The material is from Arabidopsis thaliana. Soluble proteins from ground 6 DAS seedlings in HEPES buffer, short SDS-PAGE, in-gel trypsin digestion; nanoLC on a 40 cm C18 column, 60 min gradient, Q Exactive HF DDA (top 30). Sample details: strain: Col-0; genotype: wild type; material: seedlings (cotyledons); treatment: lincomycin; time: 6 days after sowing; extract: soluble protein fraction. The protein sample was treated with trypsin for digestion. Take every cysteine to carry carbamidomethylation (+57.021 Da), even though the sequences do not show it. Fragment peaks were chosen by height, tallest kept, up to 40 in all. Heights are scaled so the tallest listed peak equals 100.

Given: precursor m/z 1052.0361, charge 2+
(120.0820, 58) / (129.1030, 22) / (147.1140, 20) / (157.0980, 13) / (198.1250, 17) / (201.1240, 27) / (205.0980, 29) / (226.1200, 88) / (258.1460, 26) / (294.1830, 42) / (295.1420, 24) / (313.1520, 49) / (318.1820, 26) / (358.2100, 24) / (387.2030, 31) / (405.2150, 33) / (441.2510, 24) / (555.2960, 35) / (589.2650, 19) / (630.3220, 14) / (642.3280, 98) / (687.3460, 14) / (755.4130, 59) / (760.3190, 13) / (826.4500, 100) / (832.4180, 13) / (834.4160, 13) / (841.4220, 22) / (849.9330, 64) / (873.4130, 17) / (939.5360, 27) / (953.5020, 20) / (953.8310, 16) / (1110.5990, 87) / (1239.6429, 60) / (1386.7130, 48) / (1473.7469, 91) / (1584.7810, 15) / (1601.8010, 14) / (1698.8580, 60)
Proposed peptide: FGISPQSFEGNIALSNFFK [near certain]
Mods: none; Error: +4.9 ppm; Matched intensity: 90%; Backbone bonds with an ion: 16 of 18; Neutral mass: 2102.058 Da; Residues the ladder does not order: F1-G2, G10-N11
Peak identities: {"immonium F": 120.0820, "y1-H2O": 129.1030, "y1": 147.1140, "PQ-CO internal": 198.1250, "IS internal": 201.1240, "b2": 205.0980, "PQ internal": 226.1200, "GIS internal": 258.1460, "y2": 294.1830, "SPQ-H2O internal": 295.1420, "SPQ internal": 313.1520, "b3": 318.1820, "b4-H2O": 387.2030, "b4": 405.2150, "y3": 441.2510, "y4": 555.2960, "PQSFE internal": 589.2650, "b6": 630.3220, "y5": 642.3280, "y6": 755.4130, "y7": 826.4500, "y15-NH3^2+": 841.4220, "y15^2+": 849.9330, "y8": 939.5360, "y10": 1110.5990, "y11": 1239.6429, "y12": 1386.7130, "y13": 1473.7469, "y14-NH3": 1584.7810, "y14": 1601.8010, "y15": 1698.8580}